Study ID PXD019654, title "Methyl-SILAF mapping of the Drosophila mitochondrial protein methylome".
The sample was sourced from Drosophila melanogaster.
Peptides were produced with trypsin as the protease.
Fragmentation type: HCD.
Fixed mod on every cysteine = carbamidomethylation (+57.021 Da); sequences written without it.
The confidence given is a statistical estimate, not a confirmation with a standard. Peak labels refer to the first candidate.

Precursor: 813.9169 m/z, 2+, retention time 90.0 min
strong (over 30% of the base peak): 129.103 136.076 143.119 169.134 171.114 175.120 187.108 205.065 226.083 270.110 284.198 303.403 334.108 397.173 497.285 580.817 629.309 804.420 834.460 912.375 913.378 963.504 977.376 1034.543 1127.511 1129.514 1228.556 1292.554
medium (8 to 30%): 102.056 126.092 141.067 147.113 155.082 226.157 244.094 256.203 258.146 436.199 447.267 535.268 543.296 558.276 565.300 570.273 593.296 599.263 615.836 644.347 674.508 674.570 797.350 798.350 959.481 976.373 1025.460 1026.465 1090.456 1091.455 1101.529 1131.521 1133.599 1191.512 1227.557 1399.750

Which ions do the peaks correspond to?
  102.056 imm E
  129.103 y1-H2O
  147.113 y1
  258.146 y2-H2O
  397.173 b4
  565.300 a6
  593.296 b6
  615.836 y11 2+
  644.347 y12 2+
  834.460 y7
  963.504 y8
  1034.543 y9

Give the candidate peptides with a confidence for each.
1. [Gln->pyro-Glu]-QDLGPVAEVETTKEK (confident)
Further peaks fit a co-eluting peptide: M[Oxidation]GETTIDMMYGGM[Oxidation]R/2 at m/z 812.83, with y1 175.120, b2 205.065, b3 334.108, y4 436.199, y5 599.263, y8 976.373